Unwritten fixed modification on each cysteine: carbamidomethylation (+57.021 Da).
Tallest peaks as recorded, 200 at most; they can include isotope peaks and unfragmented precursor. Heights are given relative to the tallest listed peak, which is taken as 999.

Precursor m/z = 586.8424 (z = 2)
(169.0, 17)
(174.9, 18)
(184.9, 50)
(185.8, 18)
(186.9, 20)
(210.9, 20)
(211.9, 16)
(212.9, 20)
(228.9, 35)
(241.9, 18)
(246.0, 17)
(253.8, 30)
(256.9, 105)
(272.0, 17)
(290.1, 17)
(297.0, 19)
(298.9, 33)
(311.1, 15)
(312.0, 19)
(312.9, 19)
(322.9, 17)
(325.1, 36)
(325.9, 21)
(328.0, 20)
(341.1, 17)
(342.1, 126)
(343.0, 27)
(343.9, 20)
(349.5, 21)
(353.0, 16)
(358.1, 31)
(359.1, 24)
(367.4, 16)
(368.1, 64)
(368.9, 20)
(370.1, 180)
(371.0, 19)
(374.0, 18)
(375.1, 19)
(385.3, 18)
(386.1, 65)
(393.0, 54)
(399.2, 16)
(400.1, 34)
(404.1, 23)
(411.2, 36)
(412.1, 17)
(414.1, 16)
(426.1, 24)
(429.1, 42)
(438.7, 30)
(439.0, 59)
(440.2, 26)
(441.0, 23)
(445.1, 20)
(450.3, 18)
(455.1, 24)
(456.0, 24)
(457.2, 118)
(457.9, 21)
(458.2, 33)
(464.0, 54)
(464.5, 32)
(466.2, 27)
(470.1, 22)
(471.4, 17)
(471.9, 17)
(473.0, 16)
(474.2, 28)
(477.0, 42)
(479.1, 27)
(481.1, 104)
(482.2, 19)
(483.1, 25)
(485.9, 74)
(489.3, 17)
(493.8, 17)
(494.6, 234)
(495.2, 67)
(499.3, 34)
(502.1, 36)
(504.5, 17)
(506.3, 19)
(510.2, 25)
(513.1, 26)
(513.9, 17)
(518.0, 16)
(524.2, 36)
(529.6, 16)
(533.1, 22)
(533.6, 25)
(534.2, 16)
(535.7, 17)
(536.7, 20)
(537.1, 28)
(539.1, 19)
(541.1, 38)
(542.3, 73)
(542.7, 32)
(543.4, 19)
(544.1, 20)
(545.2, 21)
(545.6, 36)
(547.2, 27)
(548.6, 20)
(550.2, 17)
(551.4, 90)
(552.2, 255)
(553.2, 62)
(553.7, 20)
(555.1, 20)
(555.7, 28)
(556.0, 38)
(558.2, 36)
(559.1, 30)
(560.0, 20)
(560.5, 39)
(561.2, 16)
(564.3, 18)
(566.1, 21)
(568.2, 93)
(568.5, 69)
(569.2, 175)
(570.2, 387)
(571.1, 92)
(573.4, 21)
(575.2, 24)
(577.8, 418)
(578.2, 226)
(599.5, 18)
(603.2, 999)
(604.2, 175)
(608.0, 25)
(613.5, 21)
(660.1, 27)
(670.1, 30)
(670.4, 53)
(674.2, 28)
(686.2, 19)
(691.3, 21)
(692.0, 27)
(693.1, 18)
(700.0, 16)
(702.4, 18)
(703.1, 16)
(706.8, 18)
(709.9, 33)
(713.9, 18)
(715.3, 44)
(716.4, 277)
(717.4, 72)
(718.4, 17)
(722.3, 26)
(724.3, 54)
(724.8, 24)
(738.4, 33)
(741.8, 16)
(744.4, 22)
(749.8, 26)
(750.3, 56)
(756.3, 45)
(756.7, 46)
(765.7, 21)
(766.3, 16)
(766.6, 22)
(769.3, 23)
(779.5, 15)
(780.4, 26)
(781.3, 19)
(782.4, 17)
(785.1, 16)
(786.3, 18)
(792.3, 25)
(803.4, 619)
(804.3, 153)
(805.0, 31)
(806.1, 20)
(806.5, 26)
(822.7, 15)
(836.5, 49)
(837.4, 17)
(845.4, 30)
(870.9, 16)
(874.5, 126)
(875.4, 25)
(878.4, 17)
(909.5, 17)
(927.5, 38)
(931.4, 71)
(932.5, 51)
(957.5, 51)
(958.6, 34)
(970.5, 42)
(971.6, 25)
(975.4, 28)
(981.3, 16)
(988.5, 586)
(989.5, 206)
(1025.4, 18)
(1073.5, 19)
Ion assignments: y5 = 603.2, y7 = 803.4, y10 = 988.5, p-H2O++ = 577.8, b7 = 570.2, y6 = 716.4, b7-H2O = 552.2, y10++ = 494.6, y10 M+1 = 989.5, b5 = 370.1, y5 M+1 = 604.2, y7 M+1 = 804.3, y8 = 874.5, a5 = 342.1, b6 = 457.2, b7 M+1 = 571.1, y11++ = 551.4, y6 M+1 = 717.4, y9 = 931.4, b7-H2O M+1 = 553.2, y9 M+1 = 932.5, b10 = 927.5, b9 = 780.4, y8 M+1 = 875.4, b5 M+1 = 371.0
Likeliest peptide: AIGGASLPIFAR - 0.99
Mods: none
Precursor mass error: -0.9 ppm
Backbone bonds with an ion: 9 of 11
Neutral mass: 1171.670 Da

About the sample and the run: The sample derives from Rhizobium cf. leguminosarum. Proteins were proteolysed with trypsin. The spectra come from LTQ Orbitrap Elite, and fragmentation was by CID. Fragment masses are of low resolution, good to about 0.5 m/z.